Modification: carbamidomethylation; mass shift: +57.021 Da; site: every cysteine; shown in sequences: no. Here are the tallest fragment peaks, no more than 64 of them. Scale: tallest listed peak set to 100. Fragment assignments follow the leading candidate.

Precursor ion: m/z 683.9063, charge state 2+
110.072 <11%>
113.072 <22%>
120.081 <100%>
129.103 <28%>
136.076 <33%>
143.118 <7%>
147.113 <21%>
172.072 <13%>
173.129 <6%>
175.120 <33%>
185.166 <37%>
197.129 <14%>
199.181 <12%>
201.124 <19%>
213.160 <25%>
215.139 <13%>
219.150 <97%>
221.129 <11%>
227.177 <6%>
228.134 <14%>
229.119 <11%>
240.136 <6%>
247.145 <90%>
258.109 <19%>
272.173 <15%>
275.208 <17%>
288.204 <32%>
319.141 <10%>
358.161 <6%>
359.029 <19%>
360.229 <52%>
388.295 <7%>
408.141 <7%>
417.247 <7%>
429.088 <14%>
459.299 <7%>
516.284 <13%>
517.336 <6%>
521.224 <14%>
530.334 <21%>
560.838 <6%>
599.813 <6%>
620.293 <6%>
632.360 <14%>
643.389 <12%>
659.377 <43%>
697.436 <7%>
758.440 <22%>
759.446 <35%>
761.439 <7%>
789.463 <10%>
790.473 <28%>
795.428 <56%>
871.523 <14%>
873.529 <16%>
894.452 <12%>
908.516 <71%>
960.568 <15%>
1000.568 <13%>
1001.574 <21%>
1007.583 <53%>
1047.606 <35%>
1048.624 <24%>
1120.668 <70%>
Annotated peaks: 120.081 [Imm-F]; 219.150 [a2]; 247.145 [b2]; 908.516 [y7]; 1120.668 [y9]; 795.428 [y6]; 1007.583 [y8]; 360.229 [b3]; 185.166 [internal VL-CO]; 136.076 [Imm-Y]; 129.103 [y1-H2O]; 213.160 [internal VL]; 147.113 [y1]; 275.208 [y2]; 632.360 [y5]; 521.224 [internal LYDE]; 459.299 [b4]; 408.141 [internal YDE]; 388.295 [y3]; 358.161 [internal DEL]; 517.336 [y4]; 560.838 [y9^2+]
Proposed peptide: FVLVLYDELKK (0.50); or FVLVLYDEIKK (0.50)
These differ only by I and L, which have the same mass.

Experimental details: The specimen is from Homo sapiens. Fragmented using HCD.